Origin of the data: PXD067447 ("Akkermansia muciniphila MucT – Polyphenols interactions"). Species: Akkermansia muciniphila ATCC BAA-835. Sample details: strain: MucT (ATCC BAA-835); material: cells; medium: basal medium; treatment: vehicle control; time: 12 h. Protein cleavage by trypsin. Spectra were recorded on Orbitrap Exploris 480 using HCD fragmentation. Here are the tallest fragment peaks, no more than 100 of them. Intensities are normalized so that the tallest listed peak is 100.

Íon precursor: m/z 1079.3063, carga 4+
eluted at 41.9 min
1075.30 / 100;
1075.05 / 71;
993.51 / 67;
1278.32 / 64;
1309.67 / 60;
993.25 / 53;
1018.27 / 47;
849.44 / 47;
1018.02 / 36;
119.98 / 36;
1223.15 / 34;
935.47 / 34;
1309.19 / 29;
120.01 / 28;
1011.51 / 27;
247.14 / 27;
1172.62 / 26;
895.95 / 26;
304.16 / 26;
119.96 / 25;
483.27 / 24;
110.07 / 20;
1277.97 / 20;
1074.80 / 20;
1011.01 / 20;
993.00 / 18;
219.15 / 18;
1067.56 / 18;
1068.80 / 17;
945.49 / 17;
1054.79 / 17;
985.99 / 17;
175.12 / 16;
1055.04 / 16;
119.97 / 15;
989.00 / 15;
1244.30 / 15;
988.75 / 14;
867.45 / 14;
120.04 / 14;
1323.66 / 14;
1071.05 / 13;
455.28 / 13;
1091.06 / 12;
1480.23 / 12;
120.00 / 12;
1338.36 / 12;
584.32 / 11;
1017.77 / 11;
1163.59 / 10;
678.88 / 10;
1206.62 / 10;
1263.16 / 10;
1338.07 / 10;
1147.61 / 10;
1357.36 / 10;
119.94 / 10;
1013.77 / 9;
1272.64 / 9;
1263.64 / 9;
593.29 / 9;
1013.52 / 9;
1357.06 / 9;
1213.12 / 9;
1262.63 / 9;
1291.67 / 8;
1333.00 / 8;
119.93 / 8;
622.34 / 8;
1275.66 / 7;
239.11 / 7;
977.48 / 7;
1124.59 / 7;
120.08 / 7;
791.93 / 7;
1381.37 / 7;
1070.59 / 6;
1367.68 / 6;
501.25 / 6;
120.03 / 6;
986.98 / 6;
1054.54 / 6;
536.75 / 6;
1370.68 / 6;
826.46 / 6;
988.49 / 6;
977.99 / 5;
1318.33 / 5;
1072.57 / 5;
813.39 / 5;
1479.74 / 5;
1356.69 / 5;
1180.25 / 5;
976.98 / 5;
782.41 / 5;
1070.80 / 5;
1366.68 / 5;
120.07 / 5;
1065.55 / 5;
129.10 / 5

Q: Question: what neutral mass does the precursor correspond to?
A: Applying (m/z − 1.00728) × 4 yields 4313.196 Da.

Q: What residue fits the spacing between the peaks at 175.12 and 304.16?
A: A difference of 129.04 is observed; it matches glutamate (E), residue mass 129.04.

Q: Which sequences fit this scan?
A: VFVHTNKNFRLPEDGDTPIIMVGPGTGIAPFRAFWEER (prob. 99%)

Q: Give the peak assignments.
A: 175.12 is y(1) | 304.16 is y(2) | 993.51 is y(7) | 867.45 is y(15)^2 | 895.95 is y(16)^2 | 945.49 is y(17)^2 | 1011.01 is y(18)^2 | 1067.56 is y(19)^2 | 1172.62 is y(21)^2 | 1223.15 is y(22)^2 | 1366.68 is y(25)^2 | 1479.74 is y(27)^2 | 1163.59 is y(31)^3 | 1244.30 is y(33)^3 | 1277.97 is y(34)^3 | 1323.66 is y(35)^3 | 993.00 is y(35)^4 | 1356.69 is y(36)^3 | 1017.77 is y(36)^4 | 1054.54 is y(37)^4 | 247.14 is b(2) | 483.27 is b(4) | 584.32 is b(5) | 826.46 is b(7) | 622.34 is b(10)^2 | 678.88 is b(11)^2 | 791.93 is b(13)^2 | 849.44 is b(14)^2 | 935.47 is b(16)^2 | 985.99 is b(17)^2 | 1091.06 is b(19)^2 | 1147.61 is b(20)^2 | 1213.12 is b(21)^2 | 976.98 is b(17)-H2O^2 | 977.48 is b(17)-NH3^2 | 219.15 is a(2) | 455.28 is a(4) | 1074.80 is p-H2O^4 | 1075.05 is p-NH3^4 | 239.11 is internal HT | 110.07 is imm(H) | 120.08 is imm(F) | 993.25 is y(35)^4+i | 1011.51 is y(18)^2+i | 1018.02 is y(36)^4+i | 1018.27 is y(36)^4+2i | 1054.79 is y(37)^4+i | 1055.04 is y(37)^4+2i | 1075.30 is p-NH3^4+i | 1278.32 is y(34)^3+i | 1480.23 is y(27)^2+i